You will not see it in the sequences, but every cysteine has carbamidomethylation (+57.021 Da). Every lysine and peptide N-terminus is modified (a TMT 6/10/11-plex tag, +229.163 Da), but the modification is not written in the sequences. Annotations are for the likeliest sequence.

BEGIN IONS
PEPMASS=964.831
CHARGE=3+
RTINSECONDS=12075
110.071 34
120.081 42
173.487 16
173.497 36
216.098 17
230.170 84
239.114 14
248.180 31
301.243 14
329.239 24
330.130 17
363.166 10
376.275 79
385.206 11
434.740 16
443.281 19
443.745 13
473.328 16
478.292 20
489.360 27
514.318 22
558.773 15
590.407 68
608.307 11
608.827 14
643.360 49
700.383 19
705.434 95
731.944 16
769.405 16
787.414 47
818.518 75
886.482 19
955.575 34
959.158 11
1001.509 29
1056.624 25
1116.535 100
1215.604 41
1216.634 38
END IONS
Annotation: [(376.275, "y1"), (489.360, "y2"), (590.407, "y3"), (705.434, "y4"), (818.518, "y5"), (955.575, "y6"), (478.292, "y6 2+"), (1056.624, "y7"), (608.827, "y8 2+"), (329.239, "b1"), (443.281, "b2"), (514.318, "b3"), (643.360, "b4"), (700.383, "b5"), (787.414, "b6"), (886.482, "b7"), (1001.509, "b8"), (1116.535, "b9"), (1215.604, "b10"), (769.405, "b6-H2O"), (301.243, "a1"), (959.158, "precursor-NH3 3+"), (216.098, "int SQ"), (239.114, "int TH"), (330.130, "int VDD"), (363.166, "int FSQ"), (110.071, "immonium H"), (120.081, "immonium F"), (230.170, "cleaved tag")]
Candidates: {"VNAEGSVDDVFSQVCTHLDTLK": 0.99}
PTMs: only the fixed ones
Theoretical neutral mass: 2891.4741 Da
Explained intensity: 83%
Backbone bonds with an ion: 18 of 21
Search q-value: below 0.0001
Measured neutral mass: 2891.471 Da
Residues the ladder does not order: F11-V14

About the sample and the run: The sample originates from Sus scrofa domesticus. Digest: trypsin. Tandem mass spectra were obtained on Orbitrap Fusion by means of HCD fragmentation.